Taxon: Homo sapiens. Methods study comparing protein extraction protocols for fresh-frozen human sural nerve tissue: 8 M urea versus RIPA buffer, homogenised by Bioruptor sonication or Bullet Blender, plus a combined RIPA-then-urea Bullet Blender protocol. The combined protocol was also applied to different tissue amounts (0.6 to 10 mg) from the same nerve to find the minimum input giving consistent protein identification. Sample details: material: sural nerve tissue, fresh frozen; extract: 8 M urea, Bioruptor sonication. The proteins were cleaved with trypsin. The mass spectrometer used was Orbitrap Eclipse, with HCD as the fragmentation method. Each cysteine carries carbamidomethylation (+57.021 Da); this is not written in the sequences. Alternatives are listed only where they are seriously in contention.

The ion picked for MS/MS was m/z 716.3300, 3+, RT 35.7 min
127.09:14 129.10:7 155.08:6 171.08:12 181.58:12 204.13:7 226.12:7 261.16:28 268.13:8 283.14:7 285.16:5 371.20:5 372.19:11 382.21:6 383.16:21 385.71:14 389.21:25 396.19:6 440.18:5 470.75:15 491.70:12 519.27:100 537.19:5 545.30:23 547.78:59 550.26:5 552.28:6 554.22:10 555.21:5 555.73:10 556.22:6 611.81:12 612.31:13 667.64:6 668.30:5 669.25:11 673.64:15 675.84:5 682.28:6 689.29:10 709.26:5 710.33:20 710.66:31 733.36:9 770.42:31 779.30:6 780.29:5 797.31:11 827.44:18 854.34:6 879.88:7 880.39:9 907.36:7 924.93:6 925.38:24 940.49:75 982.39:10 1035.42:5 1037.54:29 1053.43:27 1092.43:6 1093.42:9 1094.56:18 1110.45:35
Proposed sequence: AFRCETCGASFVRDDSLR 0.60 / something unlisted 0.40
Neutral mass: 2145.968 Da
Peak annotations:
b4++	268.13
internal-VRD	371.20
y6-H2O++	372.19
b8++	491.70
y9++	547.78
y11++	611.81
y11++ M+1	612.31
prec-H2O+++	710.33
prec-NH3+++	710.66
b7-H2O	907.36
b7	925.38
b8	982.39
b9-H2O	1035.42
b9	1053.43
y9	1094.56